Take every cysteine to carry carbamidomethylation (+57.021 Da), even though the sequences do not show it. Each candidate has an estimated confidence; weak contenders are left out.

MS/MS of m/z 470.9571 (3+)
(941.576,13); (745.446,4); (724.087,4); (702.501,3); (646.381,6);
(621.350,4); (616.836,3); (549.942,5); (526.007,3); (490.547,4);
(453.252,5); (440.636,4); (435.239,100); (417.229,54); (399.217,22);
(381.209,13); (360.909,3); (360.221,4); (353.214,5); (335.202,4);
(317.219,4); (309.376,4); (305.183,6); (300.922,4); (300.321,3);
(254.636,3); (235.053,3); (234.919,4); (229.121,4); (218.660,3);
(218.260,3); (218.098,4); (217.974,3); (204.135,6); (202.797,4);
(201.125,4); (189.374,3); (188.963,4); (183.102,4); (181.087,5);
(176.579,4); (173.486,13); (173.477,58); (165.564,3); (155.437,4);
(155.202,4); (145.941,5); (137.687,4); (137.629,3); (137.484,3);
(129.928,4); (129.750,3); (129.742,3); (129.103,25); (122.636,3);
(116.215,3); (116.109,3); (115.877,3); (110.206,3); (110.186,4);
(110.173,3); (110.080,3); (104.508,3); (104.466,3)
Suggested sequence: IDLKPVVTDLLGK (good, 90%)
Molecular formula: C65H115N15O19
Calculated monoisotopic mass: 1409.8494 Da
Precursor mass error: +0.1 ppm
Share of listed intensity explained: 13%
Bonds covered: 6 of 12
Protein match: Uncharacterized protein (DVU_3330, Q725U5)
Residues: 30-42
Residues the ladder does not order: I1-D2, L3-K4, P5-V6, T8-L10, G12-K13
What each peak is:
(941.576,13) = y9; (745.446,4) = y7; (724.087,4) = none; (702.501,3) = none; (646.381,6) = y6;
(621.350,4) = none; (616.836,3) = none; (549.942,5) = none; (526.007,3) = none; (490.547,4) = none;
(453.252,5) = none; (440.636,4) = none; (435.239,100) = none; (417.229,54) = none; (399.217,22) = none;
(381.209,13) = none; (360.909,3) = none; (360.221,4) = none; (353.214,5) = none; (335.202,4) = none;
(317.219,4) = y3; (309.376,4) = none; (305.183,6) = none; (300.922,4) = none; (300.321,3) = none;
(254.636,3) = none; (235.053,3) = none; (234.919,4) = none; (229.121,4) = b2; (218.660,3) = none;
(218.260,3) = none; (218.098,4) = none; (217.974,3) = none; (204.135,6) = y2; (202.797,4) = none;
(201.125,4) = a2; (189.374,3) = none; (188.963,4) = none; (183.102,4) = none; (181.087,5) = none;
(176.579,4) = none; (173.486,13) = none; (173.477,58) = none; (165.564,3) = none; (155.437,4) = none;
(155.202,4) = none; (145.941,5) = none; (137.687,4) = none; (137.629,3) = none; (137.484,3) = none;
(129.928,4) = none; (129.750,3) = none; (129.742,3) = none; (129.103,25) = y1-H2O; (122.636,3) = none;
(116.215,3) = none; (116.109,3) = none; (115.877,3) = none; (110.206,3) = none; (110.186,4) = none;
(110.173,3) = none; (110.080,3) = none; (104.508,3) = none; (104.466,3) = none

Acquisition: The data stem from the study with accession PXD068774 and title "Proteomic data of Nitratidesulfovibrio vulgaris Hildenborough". Sampled organism(s): Nitratidesulfovibrio vulgaris str. Hildenborough. Sample conditions: strain: Hildenborough DSM 644; material: whole cell pellet; treatment: no sulfamethoxazole; dose: 0 µM; medium: hydrogen, acetate, sulfate; time: day 31, late stationary phase; extract: tryptic digest of crude extract. Enzyme used for proteolysis: trypsin. Acquired on Orbitrap Fusion with HCD.